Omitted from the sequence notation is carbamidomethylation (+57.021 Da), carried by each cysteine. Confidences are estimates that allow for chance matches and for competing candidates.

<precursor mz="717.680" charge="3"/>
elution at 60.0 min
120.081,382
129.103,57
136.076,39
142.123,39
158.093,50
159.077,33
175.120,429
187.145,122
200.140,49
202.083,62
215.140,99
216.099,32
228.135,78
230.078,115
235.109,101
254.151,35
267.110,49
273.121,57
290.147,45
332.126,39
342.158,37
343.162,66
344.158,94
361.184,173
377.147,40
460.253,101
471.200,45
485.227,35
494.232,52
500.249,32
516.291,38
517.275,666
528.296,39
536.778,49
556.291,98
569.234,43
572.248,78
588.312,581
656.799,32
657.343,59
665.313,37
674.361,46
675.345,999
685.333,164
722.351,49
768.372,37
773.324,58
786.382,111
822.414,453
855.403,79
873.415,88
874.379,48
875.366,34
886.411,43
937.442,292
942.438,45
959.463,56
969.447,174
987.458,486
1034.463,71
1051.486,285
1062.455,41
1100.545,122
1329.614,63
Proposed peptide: LTGFHETSNINDFSAGVAN(deam)R 0.99
Mods: deamidation on N19
Formula: C92H139N27O33
Explained intensity: 91%
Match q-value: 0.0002
Observed mass: 2150.018 Da
Order not shown by the fragments: L1-T2, G3-H5
Marked peaks: 120.081 immonium F, 158.093 y1-NH3, 159.077 internal-TG, 175.120 y1, 187.145 a2, 200.140 internal-NI-CO, 202.083 internal-SN, 215.140 b2, 216.099 internal-SAG, 228.135 internal-NI, 230.078 internal-ND, 235.109 internal-FS, 254.151 b3-H2O, 267.110 internal-HE, 273.121 y2-NH3, 290.147 y2, 342.158 internal-GFH, 343.162 internal-IND, 344.158 y3-NH3, 361.184 y3, 377.147 internal-NDF, 460.253 y4, 471.200 internal-GFHE, 485.227 b9-H2O++, 494.232 b9++, 500.249 y5-NH3, 517.275 y5, 528.296 a5, 556.291 b5, 588.312 y6, 656.799 b12-NH3++, 657.343 a6, 665.313 b12++, 675.345 y7, 685.333 b6, 768.372 b7-H2O, 786.382 b7, 822.414 y8, 855.403 b8-H2O, 873.415 b8, 937.442 y9, 959.463 a9, 969.447 b9-H2O, 987.458 b9, 1034.463 y10-NH3, 1051.486 y10, 1100.545 b10, 1329.614 b12

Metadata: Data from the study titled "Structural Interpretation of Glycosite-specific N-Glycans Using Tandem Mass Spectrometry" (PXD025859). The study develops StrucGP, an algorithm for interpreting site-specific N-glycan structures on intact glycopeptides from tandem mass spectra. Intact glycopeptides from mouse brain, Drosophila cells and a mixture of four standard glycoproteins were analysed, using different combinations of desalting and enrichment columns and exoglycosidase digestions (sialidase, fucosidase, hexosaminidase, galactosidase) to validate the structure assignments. Conditions of this sample: organism: Mus musculus; material: brain; treatment: sialidase. The protease used was trypsin. Mass spectrometer: Orbitrap Fusion Lumos. Fragmentation method: HCD.